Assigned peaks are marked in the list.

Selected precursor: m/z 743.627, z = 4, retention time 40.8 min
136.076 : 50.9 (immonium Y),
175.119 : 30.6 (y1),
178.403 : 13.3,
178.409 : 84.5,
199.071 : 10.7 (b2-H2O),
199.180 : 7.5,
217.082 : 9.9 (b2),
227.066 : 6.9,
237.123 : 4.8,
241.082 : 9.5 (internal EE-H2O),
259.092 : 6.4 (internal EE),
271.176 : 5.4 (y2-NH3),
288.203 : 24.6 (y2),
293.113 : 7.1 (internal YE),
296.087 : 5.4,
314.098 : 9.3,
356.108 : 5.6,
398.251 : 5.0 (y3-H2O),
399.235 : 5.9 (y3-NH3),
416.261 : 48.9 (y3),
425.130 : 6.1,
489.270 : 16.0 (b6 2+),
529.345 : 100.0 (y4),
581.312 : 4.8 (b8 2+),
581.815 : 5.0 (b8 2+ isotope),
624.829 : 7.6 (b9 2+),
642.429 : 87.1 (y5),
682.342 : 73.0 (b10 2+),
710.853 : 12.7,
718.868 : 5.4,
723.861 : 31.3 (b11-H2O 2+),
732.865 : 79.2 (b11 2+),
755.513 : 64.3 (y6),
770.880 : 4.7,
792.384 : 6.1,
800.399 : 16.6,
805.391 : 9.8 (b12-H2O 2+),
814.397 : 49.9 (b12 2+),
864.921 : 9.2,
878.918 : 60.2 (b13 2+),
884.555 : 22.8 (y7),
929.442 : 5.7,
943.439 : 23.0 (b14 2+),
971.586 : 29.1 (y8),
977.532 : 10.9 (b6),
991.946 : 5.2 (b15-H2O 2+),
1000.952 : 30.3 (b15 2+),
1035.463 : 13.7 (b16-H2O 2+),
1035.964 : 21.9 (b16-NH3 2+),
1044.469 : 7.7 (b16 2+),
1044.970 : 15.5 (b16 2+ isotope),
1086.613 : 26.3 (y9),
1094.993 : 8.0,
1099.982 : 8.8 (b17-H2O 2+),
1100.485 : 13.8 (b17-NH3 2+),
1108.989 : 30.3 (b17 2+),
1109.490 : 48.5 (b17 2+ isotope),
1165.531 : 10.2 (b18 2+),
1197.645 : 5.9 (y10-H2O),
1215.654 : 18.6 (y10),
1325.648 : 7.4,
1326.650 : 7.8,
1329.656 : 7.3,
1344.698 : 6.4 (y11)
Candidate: TDK(tmtpro)GRDPSSDTYEEDSELLLQIR - 0.99
Chemical formula: C119[13C]7H204N32[15N]2O48
Calculated mass: 2970.4743 Da
Matched intensity: 83%
Cleavages seen: 17 of 22
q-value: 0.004
Taxon: Homo sapiens
Precursor neutral mass: 2970.479 Da
Order not shown by the fragments: T1-D2, K3-D6, P7-S8

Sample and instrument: This sample is of Homo sapiens origin. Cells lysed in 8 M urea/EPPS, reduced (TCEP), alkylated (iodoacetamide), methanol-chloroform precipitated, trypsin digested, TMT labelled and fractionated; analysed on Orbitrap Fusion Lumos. Cleavage enzyme: trypsin. The instrument was Orbitrap Fusion Lumos, and the fragmentation method was HCD.